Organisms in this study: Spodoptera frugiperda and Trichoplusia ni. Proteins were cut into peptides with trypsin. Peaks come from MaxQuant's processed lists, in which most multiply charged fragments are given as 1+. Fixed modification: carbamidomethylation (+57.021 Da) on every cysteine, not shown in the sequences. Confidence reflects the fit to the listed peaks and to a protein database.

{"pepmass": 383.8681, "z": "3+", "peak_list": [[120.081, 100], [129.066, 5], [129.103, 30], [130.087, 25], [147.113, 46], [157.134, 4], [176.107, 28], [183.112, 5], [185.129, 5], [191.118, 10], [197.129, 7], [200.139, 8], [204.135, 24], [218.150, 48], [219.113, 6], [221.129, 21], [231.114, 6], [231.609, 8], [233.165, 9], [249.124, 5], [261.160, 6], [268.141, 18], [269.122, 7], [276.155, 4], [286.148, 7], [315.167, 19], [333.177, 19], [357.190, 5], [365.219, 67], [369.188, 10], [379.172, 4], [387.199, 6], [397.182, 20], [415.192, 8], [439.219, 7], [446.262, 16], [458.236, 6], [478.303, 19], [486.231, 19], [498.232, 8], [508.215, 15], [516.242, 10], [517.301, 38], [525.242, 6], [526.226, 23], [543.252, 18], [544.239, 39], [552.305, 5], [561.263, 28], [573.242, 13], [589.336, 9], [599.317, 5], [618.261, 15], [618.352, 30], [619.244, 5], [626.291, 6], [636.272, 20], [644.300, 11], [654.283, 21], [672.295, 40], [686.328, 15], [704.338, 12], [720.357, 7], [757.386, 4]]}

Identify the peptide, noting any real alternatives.
1. EREEQIFAK - 0.99

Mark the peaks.
- 120.081: imm. F
- 365.219: y3
- 218.150: y2
- 147.113: y1
- 672.295: b5
- 544.239: b4
- 129.103: y1-H2O
- 130.087: y1-NH3
- 526.226: b4-H2O
- 654.283: b5-H2O
- 397.182: b3-H2O
- 478.303: y4
- 268.141: b2-H2O
- 543.252: internal REEQ
- 644.300: a5
- 516.242: a4
- 191.118: internal FA-CO
- 589.336: y5-NH3
- 233.165: internal IF-CO
- 415.192: b3
- 200.139: y2-H2O
- 269.122: b2-NH3
- 286.148: b2
- 219.113: internal FA
- 261.160: internal IF
- 387.199: a3
- 183.112: y3++

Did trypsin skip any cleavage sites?
The number of missed sites is 1: after R2.

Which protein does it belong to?
RWD domain-containing protein 1 (LOC113500465, A0A7E5WA51, Trichoplusia ni), residues 122 to 130.

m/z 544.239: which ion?
m/z 544.239, ion b4, the first 4 residues (EREE), charge 1+.